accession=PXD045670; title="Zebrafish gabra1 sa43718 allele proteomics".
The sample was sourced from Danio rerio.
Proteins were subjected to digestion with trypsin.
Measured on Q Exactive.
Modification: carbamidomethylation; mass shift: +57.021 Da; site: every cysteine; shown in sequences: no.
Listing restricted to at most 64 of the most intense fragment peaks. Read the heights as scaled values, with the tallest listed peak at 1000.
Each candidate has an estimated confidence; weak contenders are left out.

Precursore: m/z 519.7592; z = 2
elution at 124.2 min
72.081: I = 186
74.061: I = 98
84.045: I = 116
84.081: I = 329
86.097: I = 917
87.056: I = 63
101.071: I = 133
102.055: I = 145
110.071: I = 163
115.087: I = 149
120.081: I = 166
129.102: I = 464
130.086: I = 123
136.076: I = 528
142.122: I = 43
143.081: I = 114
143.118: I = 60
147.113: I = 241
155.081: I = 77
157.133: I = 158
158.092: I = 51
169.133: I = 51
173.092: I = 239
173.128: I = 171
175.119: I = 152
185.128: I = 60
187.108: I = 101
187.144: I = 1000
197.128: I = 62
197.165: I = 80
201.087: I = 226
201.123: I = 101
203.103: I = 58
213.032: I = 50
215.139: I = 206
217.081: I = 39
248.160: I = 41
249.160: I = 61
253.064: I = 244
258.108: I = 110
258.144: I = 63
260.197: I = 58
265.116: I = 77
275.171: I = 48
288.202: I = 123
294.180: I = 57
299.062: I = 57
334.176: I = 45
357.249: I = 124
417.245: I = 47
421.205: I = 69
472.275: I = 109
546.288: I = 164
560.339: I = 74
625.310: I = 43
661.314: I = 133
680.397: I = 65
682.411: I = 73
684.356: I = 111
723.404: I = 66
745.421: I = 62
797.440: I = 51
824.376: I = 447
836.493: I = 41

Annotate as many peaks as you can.
74.061 (a1) | 84.045 (immonium E-H2O) | 86.097 (immonium L/I) | 102.055 (immonium E) | 136.076 (immonium Y) | 158.092 (y1-NH3) | 175.119 (y1) | 187.144 (a2) | 197.128 (b2-H2O) | 215.139 (b2) | 288.202 (y2) | 417.245 (y3) | 546.288 (y4) | 661.314 (y5) | 824.376 (y6)

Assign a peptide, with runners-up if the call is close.
TIYDEELR 0.99